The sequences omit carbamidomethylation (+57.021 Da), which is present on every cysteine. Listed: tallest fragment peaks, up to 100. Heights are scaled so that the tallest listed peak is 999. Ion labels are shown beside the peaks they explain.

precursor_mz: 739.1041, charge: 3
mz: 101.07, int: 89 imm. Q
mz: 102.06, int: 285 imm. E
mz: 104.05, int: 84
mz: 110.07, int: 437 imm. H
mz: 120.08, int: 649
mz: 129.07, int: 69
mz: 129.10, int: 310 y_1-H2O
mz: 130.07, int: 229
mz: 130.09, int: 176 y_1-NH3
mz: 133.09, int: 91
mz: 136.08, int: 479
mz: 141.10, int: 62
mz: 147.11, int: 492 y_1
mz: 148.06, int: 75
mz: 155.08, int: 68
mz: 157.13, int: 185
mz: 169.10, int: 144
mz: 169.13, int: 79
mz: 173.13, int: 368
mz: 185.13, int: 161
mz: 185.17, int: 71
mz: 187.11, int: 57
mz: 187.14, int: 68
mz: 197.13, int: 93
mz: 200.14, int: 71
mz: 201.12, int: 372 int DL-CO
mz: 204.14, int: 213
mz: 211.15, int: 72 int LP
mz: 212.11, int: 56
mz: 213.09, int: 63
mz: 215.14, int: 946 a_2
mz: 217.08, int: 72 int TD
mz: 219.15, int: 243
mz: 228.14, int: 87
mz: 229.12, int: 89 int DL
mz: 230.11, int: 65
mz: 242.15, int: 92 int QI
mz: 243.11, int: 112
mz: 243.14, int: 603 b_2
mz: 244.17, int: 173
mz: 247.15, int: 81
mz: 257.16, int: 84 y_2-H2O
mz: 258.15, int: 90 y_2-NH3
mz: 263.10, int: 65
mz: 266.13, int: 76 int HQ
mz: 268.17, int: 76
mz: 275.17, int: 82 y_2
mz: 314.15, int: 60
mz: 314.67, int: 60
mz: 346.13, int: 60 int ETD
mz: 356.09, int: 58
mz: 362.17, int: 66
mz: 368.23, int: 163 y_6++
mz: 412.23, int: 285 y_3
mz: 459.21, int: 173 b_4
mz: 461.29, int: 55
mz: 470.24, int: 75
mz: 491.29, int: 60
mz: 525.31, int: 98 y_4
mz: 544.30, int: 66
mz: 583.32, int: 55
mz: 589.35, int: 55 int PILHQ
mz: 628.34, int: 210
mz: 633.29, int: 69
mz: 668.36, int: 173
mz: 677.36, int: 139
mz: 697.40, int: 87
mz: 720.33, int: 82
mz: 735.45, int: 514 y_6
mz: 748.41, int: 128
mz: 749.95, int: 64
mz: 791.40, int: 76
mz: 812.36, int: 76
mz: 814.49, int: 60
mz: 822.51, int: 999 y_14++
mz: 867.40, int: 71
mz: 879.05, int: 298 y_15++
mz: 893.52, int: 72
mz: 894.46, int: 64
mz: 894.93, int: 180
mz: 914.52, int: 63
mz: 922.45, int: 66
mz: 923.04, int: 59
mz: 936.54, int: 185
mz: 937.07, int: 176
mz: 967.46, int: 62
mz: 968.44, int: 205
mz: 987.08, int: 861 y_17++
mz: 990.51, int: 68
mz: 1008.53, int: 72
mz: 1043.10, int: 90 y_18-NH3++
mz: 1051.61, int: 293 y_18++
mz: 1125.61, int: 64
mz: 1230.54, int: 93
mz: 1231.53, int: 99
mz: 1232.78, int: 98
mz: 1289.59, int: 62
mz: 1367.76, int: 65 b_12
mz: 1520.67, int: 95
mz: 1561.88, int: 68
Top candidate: IETDLPQIRSTLIPILHQK - 0.99
Molecular formula: C100H171N27O29; Calculated monoisotopic mass: 2214.2736 Da; Precursor error: +7.6 ppm; Explained intensity: 51%; Backbone bonds with an ion: 10 of 18; Protein: Sister chromatid cohesion protein PDS5 homolog A (PDS5A, Q29RF7); Residues: 709-727; Precursor neutral mass: 2214.290 Da; Residues whose order the peaks leave open: T3-D4, P6-L12, P14-I15

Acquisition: Sample source (organism): Homo sapiens. Proteolysis was carried out with trypsin. Fragmentation was done with HCD.